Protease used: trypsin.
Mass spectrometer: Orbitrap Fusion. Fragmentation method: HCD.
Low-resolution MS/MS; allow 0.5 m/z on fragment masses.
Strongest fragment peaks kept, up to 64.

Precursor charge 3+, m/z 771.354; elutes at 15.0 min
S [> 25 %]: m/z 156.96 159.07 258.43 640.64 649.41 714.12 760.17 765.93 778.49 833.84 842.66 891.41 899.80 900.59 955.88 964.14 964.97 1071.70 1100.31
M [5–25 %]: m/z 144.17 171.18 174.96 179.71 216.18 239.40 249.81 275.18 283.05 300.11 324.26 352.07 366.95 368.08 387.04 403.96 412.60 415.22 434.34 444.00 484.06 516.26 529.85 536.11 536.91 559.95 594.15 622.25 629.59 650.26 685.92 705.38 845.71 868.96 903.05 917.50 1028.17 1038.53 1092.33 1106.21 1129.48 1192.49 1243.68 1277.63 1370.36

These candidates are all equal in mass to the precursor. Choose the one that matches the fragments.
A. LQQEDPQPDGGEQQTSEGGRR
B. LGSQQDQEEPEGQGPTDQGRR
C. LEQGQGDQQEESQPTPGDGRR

Chosen: B (LGSQQDQEEPEGQGPTDQGRR). b and y ions matched to peaks: 2 for A, 18 for B and 4 for C.

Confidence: 0.99
Marked peaks: 516.26 is y4, 366.95 is y6++, 649.41 is y12++, 778.49 is y14++, 842.66 is y15++, 964.14 is y17++, 1028.17 is y18++, 685.92 is y18+++, 1100.31 is y20++, 171.18 is b2, 258.43 is b3, 629.59 is b6, 444.00 is y8++ or b8++, 714.12 is y13++ or b13++, 1071.70 is y10 or y19++